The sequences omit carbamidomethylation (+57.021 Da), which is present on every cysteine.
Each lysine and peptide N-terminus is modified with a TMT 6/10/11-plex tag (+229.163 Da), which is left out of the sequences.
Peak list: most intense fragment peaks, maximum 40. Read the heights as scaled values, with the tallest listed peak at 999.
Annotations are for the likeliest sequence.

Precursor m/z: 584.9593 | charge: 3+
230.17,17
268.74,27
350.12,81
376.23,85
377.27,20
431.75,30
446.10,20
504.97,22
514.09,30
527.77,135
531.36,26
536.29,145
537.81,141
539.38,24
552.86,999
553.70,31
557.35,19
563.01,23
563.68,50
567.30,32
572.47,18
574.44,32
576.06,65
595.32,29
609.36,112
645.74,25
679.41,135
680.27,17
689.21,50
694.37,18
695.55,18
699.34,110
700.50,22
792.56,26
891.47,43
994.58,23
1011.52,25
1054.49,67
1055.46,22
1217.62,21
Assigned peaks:
mz,ion
376.23,y1
536.29,y2
268.74,y2^2
699.34,y3
350.12,y3^2
431.75,y4^2
537.81,y6^2
679.41,b5
891.47,b7
1054.49,b8
527.77,b8^2
1217.62,b9
609.36,b9^2
689.21,b10^2
377.27,y1 isotope
680.27,b5 isotope
700.50,y3 isotope
1055.46,b8 isotope
Likeliest peptide: SAAGYPDYYCK
Conf.: 0.99
Other possibilities: -
Mods: only the fixed ones | Chemical formula: C74[13C]8H119N15[15N]2O23S | Theoretical neutral mass: 1751.8595 Da | Explained intensity: 45% | Backbone bonds with an ion: 5 of 10 | Protein's organism: Homo sapiens | Precursor neutral mass: 1751.856 Da

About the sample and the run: The sample is from Homo sapiens. Proteins were digested with trypsin. MS2 spectra: CID, acquired on Orbitrap Fusion Lumos. Fragment m/z values are accurate only to about 0.5.